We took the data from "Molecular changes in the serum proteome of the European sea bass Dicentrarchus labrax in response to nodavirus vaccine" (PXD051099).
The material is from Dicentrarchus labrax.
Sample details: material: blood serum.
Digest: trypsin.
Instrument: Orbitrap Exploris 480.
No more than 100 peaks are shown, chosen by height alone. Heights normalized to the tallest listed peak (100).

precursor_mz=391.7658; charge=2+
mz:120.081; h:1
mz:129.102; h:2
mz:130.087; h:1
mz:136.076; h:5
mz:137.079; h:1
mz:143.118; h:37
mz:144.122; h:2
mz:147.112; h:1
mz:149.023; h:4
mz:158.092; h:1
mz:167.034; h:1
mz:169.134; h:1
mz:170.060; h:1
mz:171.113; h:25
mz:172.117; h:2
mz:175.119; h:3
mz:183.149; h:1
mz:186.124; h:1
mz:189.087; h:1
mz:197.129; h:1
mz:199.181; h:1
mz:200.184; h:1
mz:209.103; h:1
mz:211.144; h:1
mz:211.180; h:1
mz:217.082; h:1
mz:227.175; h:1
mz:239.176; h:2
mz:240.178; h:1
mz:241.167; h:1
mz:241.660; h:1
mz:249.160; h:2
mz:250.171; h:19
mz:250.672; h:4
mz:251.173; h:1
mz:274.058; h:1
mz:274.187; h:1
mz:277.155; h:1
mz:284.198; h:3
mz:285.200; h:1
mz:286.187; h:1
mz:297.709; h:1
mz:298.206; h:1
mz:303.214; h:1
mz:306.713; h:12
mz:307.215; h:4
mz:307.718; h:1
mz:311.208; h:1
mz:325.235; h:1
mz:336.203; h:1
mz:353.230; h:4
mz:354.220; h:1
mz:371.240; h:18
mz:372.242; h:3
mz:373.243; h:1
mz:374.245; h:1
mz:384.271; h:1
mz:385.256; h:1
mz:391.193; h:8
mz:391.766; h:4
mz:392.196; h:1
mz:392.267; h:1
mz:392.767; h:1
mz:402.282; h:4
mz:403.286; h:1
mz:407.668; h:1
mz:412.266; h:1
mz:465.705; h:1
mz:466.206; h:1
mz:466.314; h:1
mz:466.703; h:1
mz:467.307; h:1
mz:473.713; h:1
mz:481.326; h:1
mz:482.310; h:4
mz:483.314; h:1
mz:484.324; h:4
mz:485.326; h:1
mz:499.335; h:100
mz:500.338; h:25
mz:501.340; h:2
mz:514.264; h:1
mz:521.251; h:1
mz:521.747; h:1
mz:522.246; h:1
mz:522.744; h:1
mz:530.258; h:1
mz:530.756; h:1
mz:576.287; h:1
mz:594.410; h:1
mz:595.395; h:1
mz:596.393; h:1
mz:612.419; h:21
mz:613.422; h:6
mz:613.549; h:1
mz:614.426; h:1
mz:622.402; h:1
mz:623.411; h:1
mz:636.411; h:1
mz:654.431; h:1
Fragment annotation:
147.112,y1
303.214,y2
402.282,y3
499.335,y4
250.171,y4(2+)
612.419,y5
306.713,y5(2+)
171.113,b2
284.198,b3
129.102,y1-18
130.087,y1-17
286.187,y2-17
384.271,y3-18
385.256,y3-17
481.326,y4-18
482.310,y4-17
241.660,y4-17(2+)
595.395,y5-17
143.118,a2
391.766,precursor(2+)
169.134,internal PV-28
183.149,internal LP-28
197.129,internal PV
199.181,internal LL-28
211.144,internal LP
227.175,internal LL
353.230,internal PVR
466.314,internal LPVR
144.122,a2 M+1
172.117,b2 M+1
250.672,y4(2+) M+1
251.173,y4(2+) M+2
285.200,b3 M+1
307.215,y5(2+) M+1
307.718,y5(2+) M+2
392.267,precursor(2+) M+1
392.767,precursor(2+) M+2
403.286,y3 M+1
483.314,y4-17 M+1
500.338,y4 M+1
501.340,y4 M+2
596.393,y5-17 M+1
613.422,y5 M+1
614.426,y5 M+2
Possible peptides:
1. GLLPVRK (0.95)
Molecular formula: C36H67N11O8
Error: -0.5 ppm
Matched intensity: 81%
Backbone bonds with an ion: 5 of 6